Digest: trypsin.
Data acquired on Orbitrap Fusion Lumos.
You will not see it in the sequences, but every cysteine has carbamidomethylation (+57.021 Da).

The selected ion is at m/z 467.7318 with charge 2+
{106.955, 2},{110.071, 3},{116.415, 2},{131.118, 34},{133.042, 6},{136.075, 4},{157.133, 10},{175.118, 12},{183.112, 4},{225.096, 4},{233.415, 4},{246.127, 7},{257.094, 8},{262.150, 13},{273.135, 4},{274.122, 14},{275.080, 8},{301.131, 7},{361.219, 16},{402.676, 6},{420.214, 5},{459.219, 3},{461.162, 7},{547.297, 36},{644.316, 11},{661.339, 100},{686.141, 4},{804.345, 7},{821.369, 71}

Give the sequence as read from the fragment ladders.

Precursor record: m/z 467.7318 | charge 2+ | neutral mass 933.449 Da.

We read the y series from the C-terminus, starting from water plus a proton (19.018):
y1 175.118: +156.100 = R
y2 262.150: +87.032 = S
y3 361.219: +99.069 = V
y4 547.297: +186.078 = W
y5 661.339: +114.042 = N
y6 821.369: +160.030 = C(+57.02)
MH+ - last y ion: 113.09 = L/I

The peptide LCNWVSR is the match, with a theoretical mass of 933.449 Da. Telling L from I takes more than these masses.

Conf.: 0.99
Explained peaks: y5 = 661.339, y6 = 821.369, y4 = 547.297, y3 = 361.219, b2 = 274.122, y2 = 262.150, y1 = 175.118, y5-NH3 = 644.316, CN internal = 275.080, a2 = 246.127, CNW internal = 461.162, NW internal = 301.131, y6-NH3 = 804.345, immonium C(cam) = 133.042, y6-NH3++ = 402.676, NW-CO internal = 273.135, p-NH3++ = 459.219